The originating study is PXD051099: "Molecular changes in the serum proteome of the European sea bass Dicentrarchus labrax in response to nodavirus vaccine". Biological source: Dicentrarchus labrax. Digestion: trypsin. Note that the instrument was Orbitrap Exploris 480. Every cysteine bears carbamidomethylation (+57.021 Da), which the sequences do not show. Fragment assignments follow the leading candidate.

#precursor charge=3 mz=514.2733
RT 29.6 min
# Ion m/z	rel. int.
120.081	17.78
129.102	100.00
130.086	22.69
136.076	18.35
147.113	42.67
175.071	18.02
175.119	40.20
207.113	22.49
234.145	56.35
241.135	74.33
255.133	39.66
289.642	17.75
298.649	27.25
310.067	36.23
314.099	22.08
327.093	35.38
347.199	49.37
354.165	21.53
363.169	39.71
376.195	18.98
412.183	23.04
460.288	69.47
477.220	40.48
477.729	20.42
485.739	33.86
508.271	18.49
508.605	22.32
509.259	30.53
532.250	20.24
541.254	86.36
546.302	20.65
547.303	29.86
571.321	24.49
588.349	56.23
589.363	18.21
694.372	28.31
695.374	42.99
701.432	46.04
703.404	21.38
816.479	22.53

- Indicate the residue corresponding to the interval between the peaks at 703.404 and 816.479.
  The gap amounts to 113.075; the matching residue is leucine or isoleucine (L/I) at residue mass 113.084.

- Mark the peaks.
    129.102 y1-H2O+
  130.086 y1-NH3+
  147.113 y1+
  234.145 y2+
  255.133 b5++
  289.642 b6-H2O++
  298.649 b6++
  354.165 b7-H2O++
  363.169 b7++
  477.220 b9++
  508.271 parent-H2O+++
  508.605 parent-H2O+++ iso1
  509.259 b5+
  532.250 b10-H2O++
  541.254 b10++
  703.404 y6+
  816.479 y7+

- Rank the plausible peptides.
  GRTGHSELDQIISK
Confidence in the match: 0.99

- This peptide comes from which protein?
  B30.2/SPRY domain-containing protein (si:ch211-14a17.10, A0A8P4GA14), residues 35 to 48.

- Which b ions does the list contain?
  b5, b6, b7, b9 and b10.